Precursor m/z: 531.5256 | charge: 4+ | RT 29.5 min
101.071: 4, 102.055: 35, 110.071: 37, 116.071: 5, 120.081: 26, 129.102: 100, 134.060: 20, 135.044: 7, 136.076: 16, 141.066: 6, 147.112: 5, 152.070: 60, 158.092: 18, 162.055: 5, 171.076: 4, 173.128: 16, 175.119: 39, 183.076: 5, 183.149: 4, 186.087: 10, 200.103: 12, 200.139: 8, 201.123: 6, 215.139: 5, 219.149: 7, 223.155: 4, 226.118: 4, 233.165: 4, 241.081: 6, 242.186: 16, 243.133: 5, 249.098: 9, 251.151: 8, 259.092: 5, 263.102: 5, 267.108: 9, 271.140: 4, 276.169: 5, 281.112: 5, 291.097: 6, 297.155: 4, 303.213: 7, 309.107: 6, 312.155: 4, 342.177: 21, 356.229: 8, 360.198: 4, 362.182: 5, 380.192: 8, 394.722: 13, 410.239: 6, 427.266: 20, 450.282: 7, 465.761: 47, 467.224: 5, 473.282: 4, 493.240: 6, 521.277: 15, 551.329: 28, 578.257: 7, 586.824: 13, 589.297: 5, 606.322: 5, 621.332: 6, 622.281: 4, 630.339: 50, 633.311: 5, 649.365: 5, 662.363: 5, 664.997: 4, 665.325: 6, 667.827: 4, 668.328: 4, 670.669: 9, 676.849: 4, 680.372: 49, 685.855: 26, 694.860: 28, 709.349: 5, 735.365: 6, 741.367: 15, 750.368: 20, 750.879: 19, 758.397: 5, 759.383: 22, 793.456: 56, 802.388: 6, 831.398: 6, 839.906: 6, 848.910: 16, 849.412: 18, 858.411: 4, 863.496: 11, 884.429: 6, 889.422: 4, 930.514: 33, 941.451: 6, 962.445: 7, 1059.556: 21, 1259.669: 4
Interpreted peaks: -
Best candidate: no reliable match

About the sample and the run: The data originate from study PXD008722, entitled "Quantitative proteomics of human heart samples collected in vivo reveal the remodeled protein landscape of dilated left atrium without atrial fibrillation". Material from Homo sapiens was analysed. Conditions of this sample: material: right atrium biopsy; clinical group: mitral valve regurgitation; fraction: 9. Peptides were generated by digestion with trypsin. Spectra from Q Exactive, fragmentation method HCD.